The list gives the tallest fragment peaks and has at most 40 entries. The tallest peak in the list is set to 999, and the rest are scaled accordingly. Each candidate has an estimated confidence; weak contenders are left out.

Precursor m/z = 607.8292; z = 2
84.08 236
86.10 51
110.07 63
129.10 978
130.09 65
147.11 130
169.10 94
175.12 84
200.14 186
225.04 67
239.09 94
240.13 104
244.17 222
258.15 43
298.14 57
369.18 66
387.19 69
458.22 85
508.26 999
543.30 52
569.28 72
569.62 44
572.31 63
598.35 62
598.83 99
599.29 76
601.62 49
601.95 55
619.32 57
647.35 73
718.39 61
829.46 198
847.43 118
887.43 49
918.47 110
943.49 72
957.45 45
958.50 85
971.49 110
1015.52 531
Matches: unknown
Neutral mass: 1213.644 Da

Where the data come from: Species in the dataset: Homo sapiens and Mus musculus. The enzyme used for digestion was trypsin. Which instrument? Q Exactive.